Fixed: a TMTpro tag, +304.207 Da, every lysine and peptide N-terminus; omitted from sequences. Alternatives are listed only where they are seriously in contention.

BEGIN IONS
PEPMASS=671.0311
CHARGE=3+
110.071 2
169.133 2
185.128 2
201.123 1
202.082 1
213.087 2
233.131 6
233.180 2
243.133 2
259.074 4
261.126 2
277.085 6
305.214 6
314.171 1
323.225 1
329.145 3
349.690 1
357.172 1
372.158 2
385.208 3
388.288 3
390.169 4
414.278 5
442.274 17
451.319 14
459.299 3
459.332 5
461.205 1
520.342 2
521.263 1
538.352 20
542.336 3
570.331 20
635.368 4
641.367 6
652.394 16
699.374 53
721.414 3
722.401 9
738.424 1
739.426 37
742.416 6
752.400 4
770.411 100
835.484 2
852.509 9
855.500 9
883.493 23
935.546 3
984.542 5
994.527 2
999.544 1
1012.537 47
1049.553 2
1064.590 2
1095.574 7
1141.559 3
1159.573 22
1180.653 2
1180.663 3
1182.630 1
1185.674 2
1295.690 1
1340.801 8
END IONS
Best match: HQEALEM[+15.9949]ISNSK
Confidence in the match: very high, 99%
Other candidates: none found
Modifications: oxidation on M7
Formula: C73[13C]14H145N19[15N]4O28S
Monoisotopic mass: 2010.0701 Da
Matched intensity: 91%
Backbone bonds with an ion: 11 of 11
From protein: Secernin-3 (Scrn3, Q3TMH2)
Organism: Mus musculus
Neutral mass: 2010.071 Da
Order not shown by the fragments: none
Peak assignments: 770.411 -> b4; 699.374 -> b3; 1012.537 -> b6; 739.426 -> y4; 883.493 -> b5; 1159.573 -> b7; 538.352 -> y2; 570.331 -> b2; 442.274 -> b1; 652.394 -> y3; 451.319 -> y1; 722.401 -> y4-17; 852.509 -> y5; 855.500 -> a5; 1095.574 -> b7-64; 277.085 -> int EM[+15.9949]; 742.416 -> a4; 233.131 -> int M[+15.9949]I-28; 305.214 -> whole tag; 984.542 -> a6; 414.278 -> a1; 635.368 -> y3-17; 390.169 -> int LEM[+15.9949]; 259.074 -> int EM[+15.9949]-18; 752.400 -> b4-18; 935.546 -> y6-64; 542.336 -> a2; 329.145 -> int QEA; 1141.559 -> b7-18; 721.414 -> y4-18; 261.126 -> int M[+15.9949]I; 835.484 -> y5-17; 520.342 -> y2-18; 372.158 -> int LEM[+15.9949]-18; 1064.590 -> y7-64; 994.527 -> b6-18; 243.133 -> int LE; 110.071 -> immonium H; 185.128 -> int AL; 1295.690 -> y9-17; 201.123 -> int IS; 202.082 -> int SN; 314.171 -> int EAL; 461.205 -> int ALEM[+15.9949]; 999.544 -> y6

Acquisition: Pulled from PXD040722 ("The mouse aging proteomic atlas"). The sample originates from Mus musculus. Tissue pulverised in liquid nitrogen; whole-tissue lysate in Laemmli buffer or low-soluble fraction after SDS/water washes; S-Trap trypsin digestion, TMT16plex labelling, high-pH RP fractionation; nano-LC C18 on Orbitrap Fusion Lumos, positive DDA. Conditions of this sample: strain: C57BL/6J; genotype: wild type; mixed in run: ages 6, 15, 24 and 30 months. Cleavage enzyme: trypsin. Instrument | Orbitrap Fusion Lumos.